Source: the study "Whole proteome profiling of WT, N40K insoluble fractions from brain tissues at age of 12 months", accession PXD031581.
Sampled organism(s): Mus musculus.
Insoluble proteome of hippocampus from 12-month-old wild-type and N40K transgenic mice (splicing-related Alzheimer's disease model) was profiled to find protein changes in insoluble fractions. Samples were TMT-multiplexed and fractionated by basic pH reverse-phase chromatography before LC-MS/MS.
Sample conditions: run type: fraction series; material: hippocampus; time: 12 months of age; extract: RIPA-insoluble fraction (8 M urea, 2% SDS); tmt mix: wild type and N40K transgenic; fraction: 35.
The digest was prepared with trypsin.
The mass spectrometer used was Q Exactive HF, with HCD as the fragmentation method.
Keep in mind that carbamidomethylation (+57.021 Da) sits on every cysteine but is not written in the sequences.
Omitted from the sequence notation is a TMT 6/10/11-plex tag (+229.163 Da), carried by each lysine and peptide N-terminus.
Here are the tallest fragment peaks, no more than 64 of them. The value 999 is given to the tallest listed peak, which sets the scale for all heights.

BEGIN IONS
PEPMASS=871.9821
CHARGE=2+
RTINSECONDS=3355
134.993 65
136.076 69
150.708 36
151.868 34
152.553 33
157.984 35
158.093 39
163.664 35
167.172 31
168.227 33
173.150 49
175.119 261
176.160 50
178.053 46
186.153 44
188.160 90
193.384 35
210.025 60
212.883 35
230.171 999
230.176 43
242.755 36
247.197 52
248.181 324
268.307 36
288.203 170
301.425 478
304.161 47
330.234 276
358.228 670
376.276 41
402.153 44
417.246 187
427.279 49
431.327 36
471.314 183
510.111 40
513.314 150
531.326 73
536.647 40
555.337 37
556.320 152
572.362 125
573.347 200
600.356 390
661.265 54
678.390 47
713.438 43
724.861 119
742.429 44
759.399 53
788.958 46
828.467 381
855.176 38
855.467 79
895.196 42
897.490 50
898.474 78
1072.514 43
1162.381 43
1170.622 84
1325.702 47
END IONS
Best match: QLELDLNDERLR [firm, 99%]
Modified residues: only the fixed ones; Formula: C71[13C]4H128N21[15N]O25; Calculated monoisotopic mass: 1741.9526 Da; Species: Mus musculus; Measured neutral mass: 1741.950 Da; Order not fixed by the main ion series: L6-D8, E9-R10
Fragment assignments:
  230.17 intact tag
  358.23 b1
  600.36 b3
  828.47 b5
  330.23 a1
  175.12 y1
  573.35 y4
  471.31 b2
  288.20 y2
  556.32 y4-17
  572.36 a3
  1170.62 b8
  898.47 y7-17
  897.49 y7-18
  427.28 y3-17
  713.44 b4
  158.09 y1-17
  555.34 y4-18